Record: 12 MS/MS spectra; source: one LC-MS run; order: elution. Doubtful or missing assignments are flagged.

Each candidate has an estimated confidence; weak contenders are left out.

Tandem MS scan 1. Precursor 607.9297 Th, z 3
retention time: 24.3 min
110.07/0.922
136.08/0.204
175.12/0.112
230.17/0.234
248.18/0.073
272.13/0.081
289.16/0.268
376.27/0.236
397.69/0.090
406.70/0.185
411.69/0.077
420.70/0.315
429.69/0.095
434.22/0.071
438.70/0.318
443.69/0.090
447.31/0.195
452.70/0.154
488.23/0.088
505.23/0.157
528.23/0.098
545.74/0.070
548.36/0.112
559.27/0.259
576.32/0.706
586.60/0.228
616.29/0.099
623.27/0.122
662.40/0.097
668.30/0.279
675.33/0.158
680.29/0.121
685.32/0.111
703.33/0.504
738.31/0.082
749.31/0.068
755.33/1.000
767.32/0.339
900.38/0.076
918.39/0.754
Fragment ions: 175.12 y1 +R; 289.16 y2 +N; 505.23 y4 +SE; 668.30 y5 +Y; 755.33 y6 +S; 918.39 y7 +Y; 528.23 y8^2 +H; 623.27 b3 +(tmt)-M(ox)MN(deam); 680.29 b4 +G; 767.32 b5 +S; 452.70 b6^2 +H; 272.13 y2-NH3; 900.38 y7-H2O; 559.27 b3-CH4SO; 616.29 b4-CH4SO; 703.33 b5-CH4SO; 749.31 b5-H2O; 443.69 b6-H2O^2; 586.60 p-CH4SO^3; 110.07 imm(H); 136.08 imm(Y); 230.17 tag ion
Leading candidate: (tmt)-M(ox)MN(deam)GSHYSYSENR
Posterior probability: 55%
Competing matches: (tmt)-MM(ox)N(deam)GSHYSYSENR [40%]
Protein's organism: Felis catus

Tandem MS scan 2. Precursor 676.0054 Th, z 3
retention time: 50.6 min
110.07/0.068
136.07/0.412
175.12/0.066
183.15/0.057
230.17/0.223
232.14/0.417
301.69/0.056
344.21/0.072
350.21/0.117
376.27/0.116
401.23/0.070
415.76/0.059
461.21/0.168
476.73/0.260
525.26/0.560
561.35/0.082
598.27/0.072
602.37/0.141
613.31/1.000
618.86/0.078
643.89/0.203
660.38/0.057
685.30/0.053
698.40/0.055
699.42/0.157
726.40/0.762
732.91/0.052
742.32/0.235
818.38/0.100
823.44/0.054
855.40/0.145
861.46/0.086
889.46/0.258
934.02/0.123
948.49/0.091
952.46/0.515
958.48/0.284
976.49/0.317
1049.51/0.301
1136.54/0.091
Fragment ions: 175.12 y1 +R; 232.14 y2 +G; 461.21 y5 +GGN(deam); 598.27 y6 +H; 685.30 y7 +S; 742.32 y8 +G; 855.40 y9 +L; 952.46 y10 +P; 476.73 y10^2; 1049.51 y11 +P; 525.26 y11^2; 1136.54 y12 +S; 344.21 b1 +(tmt)-N; 401.23 b2 +G; 613.31 b4 +PD; 726.40 b5 +I; 889.46 b6 +Y; 976.49 b7 +S; 958.48 b7-H2O; 698.40 a5; 861.46 a6; 948.49 a7; 110.07 imm(H); 136.07 imm(Y); 230.17 tag ion
Leading candidate: (tmt)-NGPDIYSPPLGSHGGN(deam)GR isolated at M+1
Posterior probability: 80%

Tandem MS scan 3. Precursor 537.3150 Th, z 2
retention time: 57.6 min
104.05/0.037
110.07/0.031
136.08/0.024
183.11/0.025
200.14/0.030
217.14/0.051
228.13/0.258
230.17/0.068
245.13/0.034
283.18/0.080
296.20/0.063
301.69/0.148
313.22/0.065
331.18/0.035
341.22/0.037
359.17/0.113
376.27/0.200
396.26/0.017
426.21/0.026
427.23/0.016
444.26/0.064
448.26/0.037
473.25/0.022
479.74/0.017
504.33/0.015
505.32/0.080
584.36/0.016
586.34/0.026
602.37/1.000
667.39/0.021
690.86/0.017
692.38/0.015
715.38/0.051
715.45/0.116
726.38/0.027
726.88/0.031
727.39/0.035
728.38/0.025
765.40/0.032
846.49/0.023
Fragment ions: 376.27 y1 +K(tmt); 505.32 y2 +E; 602.37 y3 +P; 715.45 y4 +L; 846.49 y5 +M; 228.13 b3 +GGI; 359.17 b4 +M; 584.36 y3-H2O; 200.14 a3; 331.18 a4; 217.14 internal-IM-CO; 245.13 internal-IM; 104.05 imm(M); 230.17 tag ion
Leading candidate: GGIMLPEK(tmt)
Posterior probability: 99%
Precursor error: +0.1 ppm
Share of listed intensity explained: 68%
Protein's organism: Felis catus

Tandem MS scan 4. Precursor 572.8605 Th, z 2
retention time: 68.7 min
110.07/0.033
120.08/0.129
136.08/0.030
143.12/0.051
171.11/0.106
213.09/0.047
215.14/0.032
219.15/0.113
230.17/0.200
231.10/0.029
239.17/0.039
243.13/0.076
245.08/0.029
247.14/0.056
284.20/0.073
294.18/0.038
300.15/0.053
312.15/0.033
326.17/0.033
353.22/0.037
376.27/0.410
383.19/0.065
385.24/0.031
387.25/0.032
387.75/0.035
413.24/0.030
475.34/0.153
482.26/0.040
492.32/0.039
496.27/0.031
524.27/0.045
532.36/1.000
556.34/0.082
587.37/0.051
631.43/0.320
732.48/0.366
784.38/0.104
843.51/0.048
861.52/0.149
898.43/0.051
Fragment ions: 376.27 y1 +K(tmt); 475.34 y2 +V; 532.36 y3 +G; 631.43 y4 +V; 732.48 y5 +T; 861.52 y6 +E; 171.11 b2 +LG; 284.20 b3 +L; 413.24 b4 +E; 843.51 y6-H2O; 496.27 b5-H2O; 143.12 a2; 385.24 a4; 213.09 internal-ET-H2O; 215.14 internal-LE-CO; 231.10 internal-ET; 243.13 internal-LE; 300.15 internal-GLE; 230.17 tag ion
Leading candidate: LGLETVGVK(tmt)
Posterior probability: 99%
Precursor error: -0.1 ppm
Share of listed intensity explained: 74%
Protein's organism: Felis catus

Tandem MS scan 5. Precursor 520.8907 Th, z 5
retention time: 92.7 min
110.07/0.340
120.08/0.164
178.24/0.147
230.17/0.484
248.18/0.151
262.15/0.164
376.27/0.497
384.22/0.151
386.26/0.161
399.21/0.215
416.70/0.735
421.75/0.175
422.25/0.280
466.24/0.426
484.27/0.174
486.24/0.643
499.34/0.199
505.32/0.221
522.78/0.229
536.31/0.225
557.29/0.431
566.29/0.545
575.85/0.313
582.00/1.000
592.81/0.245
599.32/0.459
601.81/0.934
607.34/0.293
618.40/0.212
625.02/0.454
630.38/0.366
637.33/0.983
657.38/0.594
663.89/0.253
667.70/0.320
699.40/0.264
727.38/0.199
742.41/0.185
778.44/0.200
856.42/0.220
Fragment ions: 262.15 y2 +SR; 399.21 y3 +H; 486.24 y4 +S; 599.32 y5 +L; 727.38 y6 +Q; 856.42 y7 +E; 607.34 y8^2 +K(tmt); 663.89 y9^2 +L; 699.40 y10^2 +A; 778.44 y12^2 +SA; 416.70 b5^2; 466.24 b6^2 +V; 522.78 b7^2 +L; 566.29 b8^2 +S; 601.81 b9^2 +A; 637.33 b10^2 +A; 582.00 b12^3 +LK(tmt); 625.02 b13^3 +E; 667.70 b14^3 +Q; 484.27 b2-NH3; 557.29 b8-H2O^2; 592.81 b9-H2O^2; 110.07 imm(H); 230.17 tag ion
Leading candidate: (tmt)-DRDTDVLSAALK(tmt)EQLSHSR isolated at M+1
Posterior probability: 99%
Share of listed intensity explained: 72%
Protein's organism: Felis catus

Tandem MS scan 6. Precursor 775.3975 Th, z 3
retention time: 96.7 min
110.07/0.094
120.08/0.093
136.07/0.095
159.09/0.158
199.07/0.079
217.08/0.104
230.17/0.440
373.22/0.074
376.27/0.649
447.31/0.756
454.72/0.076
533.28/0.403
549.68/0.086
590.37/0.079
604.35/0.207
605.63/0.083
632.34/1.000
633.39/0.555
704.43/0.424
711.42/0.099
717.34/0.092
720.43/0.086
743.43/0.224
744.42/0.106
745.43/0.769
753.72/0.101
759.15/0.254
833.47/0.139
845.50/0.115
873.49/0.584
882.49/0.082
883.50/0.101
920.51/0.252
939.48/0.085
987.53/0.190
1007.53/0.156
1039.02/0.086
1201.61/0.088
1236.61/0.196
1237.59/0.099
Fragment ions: 376.27 y1 +K(tmt); 447.31 y2 +A; 633.39 y3 +W; 704.43 y4 +A; 833.47 y5 +E; 920.51 y6 +S; 1007.53 y7 +S; 1236.61 y10 +N(deam)GG; 533.28 b3 +(tmt)-DST; 632.34 b4 +V; 745.43 b5 +L; 873.49 b6 +Q; 987.53 b7 +N; 717.34 y12-H2O^2; 604.35 a4; 199.07 internal-TN(deam)-H2O; 217.08 internal-TN(deam); 159.09 imm(W); 230.17 tag ion
Leading candidate: (tmt)-DSTVLQNTN(deam)GGSSEAWAK(tmt)
Posterior probability: 90%
Precursor error: +0.4 ppm
Share of listed intensity explained: 76%
Protein's organism: Felis catus

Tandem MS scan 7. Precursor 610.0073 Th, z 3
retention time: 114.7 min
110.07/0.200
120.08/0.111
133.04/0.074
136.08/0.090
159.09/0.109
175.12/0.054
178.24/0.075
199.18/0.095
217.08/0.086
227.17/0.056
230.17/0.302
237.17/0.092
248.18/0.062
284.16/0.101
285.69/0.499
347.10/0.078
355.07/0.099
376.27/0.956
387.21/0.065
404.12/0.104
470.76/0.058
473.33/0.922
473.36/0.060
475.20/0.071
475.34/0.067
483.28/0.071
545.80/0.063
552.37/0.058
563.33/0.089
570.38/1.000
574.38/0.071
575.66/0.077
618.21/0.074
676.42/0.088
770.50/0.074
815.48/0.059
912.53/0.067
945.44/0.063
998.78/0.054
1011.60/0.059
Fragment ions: 376.27 y1 +K(tmt); 473.33 y2 +P; 237.17 y2^2; 570.38 y3 +P; 285.69 y3^2; 770.50 y5 +SL; 227.17 b2 +IL; 387.21 b3 +C(cam); 945.44 b9; 552.37 y3-H2O; 199.18 a2; 217.08 internal-DT; 347.10 internal-C(cam)GE; 404.12 internal-C(cam)GEG; 133.04 imm(C(cam)); 230.17 tag ion
Leading candidate: ILC(cam)GEGVDTLSLPPK(tmt)
Posterior probability: 99%
Precursor error: -0.8 ppm
Share of listed intensity explained: 70%
Protein's organism: Felis catus

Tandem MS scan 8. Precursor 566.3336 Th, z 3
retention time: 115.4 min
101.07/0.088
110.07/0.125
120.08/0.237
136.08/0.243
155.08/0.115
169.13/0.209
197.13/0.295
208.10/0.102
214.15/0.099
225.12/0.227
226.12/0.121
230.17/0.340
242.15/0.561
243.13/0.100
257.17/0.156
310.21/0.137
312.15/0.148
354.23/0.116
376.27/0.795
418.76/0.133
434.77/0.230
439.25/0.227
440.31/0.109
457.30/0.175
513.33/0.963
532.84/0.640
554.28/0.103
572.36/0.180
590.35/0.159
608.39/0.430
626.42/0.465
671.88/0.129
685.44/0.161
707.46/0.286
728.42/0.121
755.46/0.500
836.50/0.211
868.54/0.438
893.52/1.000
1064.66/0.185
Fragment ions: 376.27 y1 +K(tmt); 513.33 y2 +H; 257.17 y2^2; 626.42 y3 +I; 755.46 y4 +E; 868.54 y5 +L; 434.77 y5^2; 1064.66 y7 +PV; 532.84 y7^2; 590.35 y8^2 +D; 671.88 y9^2 +Y; 728.42 y10^2 +L; 242.15 b2 +IQ; 225.12 b2-NH3; 214.15 a2; 169.13 internal-PV-CO; 197.13 internal-PV; 243.13 internal-LE; 310.21 internal-PVL; 312.15 internal-DPV; 439.25 internal-PVLE; 101.07 imm(Q); 110.07 imm(H); 136.08 imm(Y); 230.17 tag ion
Leading candidate: IQLYDPVLEIHK(tmt)
Posterior probability: 99%
Precursor error: +1.6 ppm
Share of listed intensity explained: 69%
Protein's organism: Felis catus

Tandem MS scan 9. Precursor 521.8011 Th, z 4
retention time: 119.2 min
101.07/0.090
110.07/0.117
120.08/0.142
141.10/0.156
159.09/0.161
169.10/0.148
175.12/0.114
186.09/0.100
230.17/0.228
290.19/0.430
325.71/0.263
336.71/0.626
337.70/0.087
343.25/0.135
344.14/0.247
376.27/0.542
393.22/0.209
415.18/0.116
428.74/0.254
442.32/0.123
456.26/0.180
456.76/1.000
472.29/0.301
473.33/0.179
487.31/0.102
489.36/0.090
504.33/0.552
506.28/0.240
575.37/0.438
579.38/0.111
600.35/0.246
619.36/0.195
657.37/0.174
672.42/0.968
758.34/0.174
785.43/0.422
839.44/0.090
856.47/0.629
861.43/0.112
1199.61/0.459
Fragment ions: 376.27 y1 +K(tmt); 504.33 y2 +Q; 575.37 y3 +A; 672.42 y4 +P; 336.71 y4^2; 343.25 b1 +(tmt)-L; 472.29 b2 +E; 600.35 b3 +Q; 657.37 b4 +G; 785.43 b5 +Q; 856.47 b6 +A; 1199.61 b9 +IDD; 487.31 y2-NH3; 839.44 b6-NH3; 141.10 internal-PA-CO; 169.10 internal-PA; 186.09 internal-QG; 344.14 internal-IDD; 415.18 internal-AIDD; 101.07 imm(Q); 230.17 tag ion
Leading candidate: (tmt)-LEQGQAIDDLVPAQK(tmt) isolated at M+1
Posterior probability: 99%
Share of listed intensity explained: 62%
Protein's organism: Felis catus

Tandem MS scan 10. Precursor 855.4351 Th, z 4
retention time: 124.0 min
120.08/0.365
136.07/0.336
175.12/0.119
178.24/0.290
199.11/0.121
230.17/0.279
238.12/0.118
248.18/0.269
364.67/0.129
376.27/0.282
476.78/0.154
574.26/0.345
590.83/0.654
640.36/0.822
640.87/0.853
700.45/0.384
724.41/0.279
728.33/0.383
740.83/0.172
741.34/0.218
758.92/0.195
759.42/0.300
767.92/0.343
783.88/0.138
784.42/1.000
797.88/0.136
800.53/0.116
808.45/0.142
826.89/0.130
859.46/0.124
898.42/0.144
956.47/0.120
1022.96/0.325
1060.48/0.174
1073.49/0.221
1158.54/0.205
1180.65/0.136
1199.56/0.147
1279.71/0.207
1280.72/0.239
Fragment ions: 175.12 y1 +R; 784.42 y8; 956.47 y10 +GD; 1158.54 y12 +SD; 476.78 b4^2; 1180.65 b6 +VE; 590.83 b6^2; 1279.71 b7 +V; 640.36 b7^2; 724.41 b9^2 +PA; 767.92 b10^2 +S; 758.92 b10-H2O^2; 759.42 b10-NH3^2; 808.45 b11-H2O^2; 859.46 b12-NH3^2; 120.08 imm(F); 136.07 imm(Y); 230.17 tag ion; 640.87 b7^2 M+1; 1280.72 b7 M+1
Leading candidate: (tmt)-K(tmt)YSDVEVPASVTGYSFASDGDPGTGSPLR isolated at M+1
Posterior probability: 90%
Share of listed intensity explained: 62%
Protein's organism: Felis catus

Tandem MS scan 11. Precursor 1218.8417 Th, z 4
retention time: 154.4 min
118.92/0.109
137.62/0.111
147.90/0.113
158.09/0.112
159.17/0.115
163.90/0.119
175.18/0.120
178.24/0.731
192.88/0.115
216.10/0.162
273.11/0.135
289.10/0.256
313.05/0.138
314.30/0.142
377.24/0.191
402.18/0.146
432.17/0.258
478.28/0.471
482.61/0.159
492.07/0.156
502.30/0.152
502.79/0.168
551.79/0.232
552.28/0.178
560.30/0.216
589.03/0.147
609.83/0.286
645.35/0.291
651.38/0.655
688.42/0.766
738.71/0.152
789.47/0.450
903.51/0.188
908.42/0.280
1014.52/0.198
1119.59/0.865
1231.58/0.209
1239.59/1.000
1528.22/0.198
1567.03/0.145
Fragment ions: 651.38 y5; 1014.52 y8 +TFD; 1239.59 y20^2; 377.24 b1 +(tmt)-F; 478.28 b2 +T; 688.42 b4 +PL; 789.47 b5 +T; 903.51 b6 +N; 1119.59 b8 +TD; 158.09 y1-NH3; 216.10 internal-TN; 289.10 internal-C(cam)Q; 402.18 internal-LC(cam)Q; 432.17 internal-TNTD
Leading candidate: (tmt)-FTPLTNTDVAAGLC(cam)QPYLSDPRNPQEADWNQQTFDYLLSR isolated at M+1
Posterior probability: 30%
Competing matches: (tmt)-FTPLTNTDVAAGLC(cam)Q(deam)PYLSDPRNPQEADWNQQTFDYLLSR [25%]

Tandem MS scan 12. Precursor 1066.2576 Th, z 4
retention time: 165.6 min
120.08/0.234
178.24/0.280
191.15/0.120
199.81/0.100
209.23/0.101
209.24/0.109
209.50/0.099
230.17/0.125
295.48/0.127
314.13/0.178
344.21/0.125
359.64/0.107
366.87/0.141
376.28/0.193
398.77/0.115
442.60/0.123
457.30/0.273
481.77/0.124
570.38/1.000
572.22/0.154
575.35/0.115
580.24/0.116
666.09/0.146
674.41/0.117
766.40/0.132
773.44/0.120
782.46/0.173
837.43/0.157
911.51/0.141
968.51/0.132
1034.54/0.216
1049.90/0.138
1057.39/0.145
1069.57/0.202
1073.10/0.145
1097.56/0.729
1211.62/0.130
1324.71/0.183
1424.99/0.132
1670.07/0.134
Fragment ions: 376.28 y1 +K(tmt); 766.40 y4 +EM(ox)N; 837.43 y5 +A; 1211.62 y8 +LNF; 1324.71 y9 +L; 344.21 b1 +(tmt)-N; 457.30 b2 +I; 570.38 b3 +L; 782.46 b5 +PD; 911.51 b6 +E; 968.51 b7 +G; 1097.56 b8 +E; 773.44 y5-CH4SO; 1069.57 a8; 314.13 internal-PTD; 572.22 internal-PTDEE; 120.08 imm(F); 230.17 tag ion
Leading candidate: (tmt)-NILPDEGEPTDEETTGDISDSMDFVLLNFAEM(ox)NK(tmt) isolated at M+1
Posterior probability: 90%
Share of listed intensity explained: 60%
Protein's organism: Felis catus

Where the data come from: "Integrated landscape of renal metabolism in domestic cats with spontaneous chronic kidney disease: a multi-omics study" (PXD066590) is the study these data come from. Sample organism: Felis catus. Conditions of this sample: material: kidney cortex. Proteins were cut into peptides with trypsin. MS instrument: Orbitrap Fusion Lumos.